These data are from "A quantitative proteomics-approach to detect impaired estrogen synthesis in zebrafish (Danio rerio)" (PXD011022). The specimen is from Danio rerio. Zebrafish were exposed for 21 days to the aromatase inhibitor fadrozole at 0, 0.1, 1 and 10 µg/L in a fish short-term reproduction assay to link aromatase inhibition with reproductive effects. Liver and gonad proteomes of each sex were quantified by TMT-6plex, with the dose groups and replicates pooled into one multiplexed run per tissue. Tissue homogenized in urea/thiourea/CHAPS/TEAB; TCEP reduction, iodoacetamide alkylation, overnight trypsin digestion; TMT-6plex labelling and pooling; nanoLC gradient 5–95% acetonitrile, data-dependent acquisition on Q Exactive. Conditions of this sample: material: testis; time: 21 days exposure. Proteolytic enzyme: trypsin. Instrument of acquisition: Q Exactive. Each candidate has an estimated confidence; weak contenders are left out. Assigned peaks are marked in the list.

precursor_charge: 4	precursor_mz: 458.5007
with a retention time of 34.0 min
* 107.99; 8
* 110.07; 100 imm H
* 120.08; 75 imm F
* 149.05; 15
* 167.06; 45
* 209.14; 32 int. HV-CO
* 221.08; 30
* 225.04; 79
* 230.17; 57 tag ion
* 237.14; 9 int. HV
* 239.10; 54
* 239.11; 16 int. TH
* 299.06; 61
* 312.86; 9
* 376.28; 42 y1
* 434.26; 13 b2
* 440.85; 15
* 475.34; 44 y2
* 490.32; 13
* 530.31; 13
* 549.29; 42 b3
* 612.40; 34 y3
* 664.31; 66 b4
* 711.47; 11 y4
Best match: (+229.16)-FGDDAFTHVHVK(+229.16)
Assignment confidence: 0.99
Modifications: a TMT 6/10/11-plex tag on the N-terminus and a TMT 6/10/11-plex tag on K12 | Theoretical neutral mass: 1829.9830 Da | Precursor error: -5.1 ppm | Cleavages seen: 7 of 11 | Organism: Danio rerio | Residues whose order the peaks leave open: F1-G2, A5-H8